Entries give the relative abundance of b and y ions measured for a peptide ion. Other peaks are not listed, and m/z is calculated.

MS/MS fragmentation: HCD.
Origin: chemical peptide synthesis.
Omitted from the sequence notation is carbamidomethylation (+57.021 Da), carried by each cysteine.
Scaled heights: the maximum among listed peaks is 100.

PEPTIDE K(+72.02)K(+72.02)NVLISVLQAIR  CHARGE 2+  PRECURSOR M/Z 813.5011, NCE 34
175.119 28 y1+
288.203 5 y2+
359.240 11 y3+
401.239 47 b2+
487.299 9 y4+
515.282 45 b3+
600.383 11 y5+
614.351 30 b4+
699.451 11 y6+
727.435 6 b5+
786.483 62 y7+
899.567 63 y8+
1012.651 100 y9+
1111.720 33 y10+
1225.763 98 y11+
1425.879 15 y12+

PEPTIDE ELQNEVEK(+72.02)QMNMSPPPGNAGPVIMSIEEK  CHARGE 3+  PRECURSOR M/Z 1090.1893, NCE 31
147.113 5 y1+
276.155 4 y2+
371.193 4 b3+
405.198 5 y3+
485.235 1 b4+
518.282 3 y4+
521.756 1 b8++
523.284 1 y9++
585.786 2 b9++
605.314 4 y5+
614.278 6 b5+
651.306 3 b10++
708.327 1 b11++
713.346 6 b6+
721.371 5 y14++
736.355 7 y6+
769.898 30 y15++
773.847 2 b12++
818.424 100 y16++
842.389 4 b7+
849.439 4 y7+
861.940 9 y17++
914.416 1 b15++
1042.505 7 b8+
1045.560 5 y9+
1102.581 9 y10+
1112.504 1 b20++
1114.031 1 y21++
1170.564 7 b9+
1173.618 4 y11+
1287.661 1 y12+
1301.604 4 b10+
1344.683 1 y13+
1415.647 1 b11+
1441.736 6 y14+
1538.788 9 y15+
1546.688 2 b12+
1633.720 1 b13+
1635.841 12 y16+
1722.873 1 y17+

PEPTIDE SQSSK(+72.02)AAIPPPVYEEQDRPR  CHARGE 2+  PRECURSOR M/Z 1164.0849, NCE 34
175.119 27 y1+
216.098 16 b2+
272.172 12 y2+
303.130 12 b3+
428.273 55 y3+
644.818 11 y10++
661.315 12 b6+
671.358 9 y5+
693.344 31 y11++
732.352 12 b7+
741.870 90 y12++
1028.503 16 b18++
1288.628 11 y10+
1385.681 11 y11+
1482.734 100 y12+

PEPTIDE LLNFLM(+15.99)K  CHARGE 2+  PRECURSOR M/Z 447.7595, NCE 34
147.113 80 y1+
227.175 43 b2+
294.148 100 y2+
341.218 8 b3+
407.232 52 y3+
488.287 7 b4+
554.301 31 y4+
668.344 71 y5+
781.428 30 y6+

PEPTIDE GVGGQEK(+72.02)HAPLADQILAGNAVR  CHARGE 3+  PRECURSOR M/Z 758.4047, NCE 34
157.097 8 b2+
175.119 16 y1+
214.119 3 b3+
271.140 1 b4+
274.187 2 y2+
345.224 2 y3+
350.709 1 y7++
399.199 1 b5+
459.267 4 y4+
468.730 3 b9++
516.289 42 y5+
528.241 2 b6+
573.799 5 b11++
587.326 67 y6+
609.317 3 b12++
666.831 9 b13++
700.410 100 y7+
728.357 1 b7+
730.860 7 b14++
787.402 2 b15++
813.494 30 y8+
865.416 7 b8+
936.453 22 b9+
941.553 11 y9+
1033.506 1 b10+
1056.580 14 y10+
1059.059 4 y20++
1127.617 11 y11+
1146.590 7 b11+
1217.627 6 b12+
1240.701 2 y12+
1332.654 9 b13+
1337.754 14 y13+
1408.791 4 y14+
1460.713 6 b14+
1545.850 2 y15+
1573.797 1 b15+

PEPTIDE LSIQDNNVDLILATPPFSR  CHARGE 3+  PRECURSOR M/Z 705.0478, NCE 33
175.119 14 y1+
201.123 13 b2+
253.640 2 y4++
262.151 3 y2+
302.166 19 y5++
314.207 3 b3+
352.690 2 y6++
409.219 2 y3+
442.266 6 b4+
506.272 22 y4+
557.293 7 b5+
603.325 100 y5+
671.336 3 b6+
704.373 55 y6+
775.410 75 y7+
785.379 11 b7+
884.447 8 b8+
888.494 62 y8+
999.474 46 b9+
1001.578 10 y9+
1112.558 19 b10+
1225.642 5 b11+
1229.689 3 y11+